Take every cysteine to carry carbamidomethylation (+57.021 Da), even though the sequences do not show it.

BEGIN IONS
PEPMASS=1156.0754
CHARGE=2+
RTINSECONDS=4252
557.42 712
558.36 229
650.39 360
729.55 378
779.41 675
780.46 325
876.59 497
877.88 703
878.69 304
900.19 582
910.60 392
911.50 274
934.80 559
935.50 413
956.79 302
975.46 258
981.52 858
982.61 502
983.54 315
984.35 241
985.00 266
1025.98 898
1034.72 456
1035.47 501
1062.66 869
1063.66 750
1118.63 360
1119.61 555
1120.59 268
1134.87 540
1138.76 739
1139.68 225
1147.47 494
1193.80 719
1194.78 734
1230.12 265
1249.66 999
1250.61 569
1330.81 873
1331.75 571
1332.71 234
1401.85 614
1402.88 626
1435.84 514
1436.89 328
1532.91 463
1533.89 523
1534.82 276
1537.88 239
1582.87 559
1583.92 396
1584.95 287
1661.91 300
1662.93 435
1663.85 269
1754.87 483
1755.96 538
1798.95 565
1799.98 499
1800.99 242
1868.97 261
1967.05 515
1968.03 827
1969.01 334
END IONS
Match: ANTILHEMAHMWFGDLVTPK (99%)
Formula: C105H159N27O28S2; Monoisotopic mass: 2310.1289 Da; Intensity explained: 60%; Cleavages seen: 12 of 19; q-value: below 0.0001; Residues whose order the peaks leave open: A1-I4, G14-D15, L16-V17, T18-K20
What each peak is: y5 557.42; y5 13C 558.36; b6 650.39; y7 729.55; b7 779.41; b7 13C 780.46; y8 876.59; y15^2 900.19; b8 910.60; b8 13C 911.50; y16^2 956.79; b9 981.52; b9 13C 982.61; y9 1062.66; b10 1118.63; precursor-H2O^2 1147.47; y10 1193.80; b11 1249.66; b11 13C 1250.61; y11 1330.81; y11 13C 1331.75; y12 1401.85; y12 13C 1402.88; b12 1435.84; b12 13C 1436.89; y13 1532.91; y13 13C 1533.89; b13 1582.87; b13 13C 1583.92; y14 1661.91; b15 1754.87; b15 13C 1755.96; y15 1798.95; y15 13C 1799.98; b17 1967.05

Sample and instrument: The sample comes from Cutibacterium granulosum DSM 20700. Protease: trypsin. Note that the data were acquired on Orbitrap Fusion Lumos with CID fragmentation. Fragment tolerance: 0.5 m/z.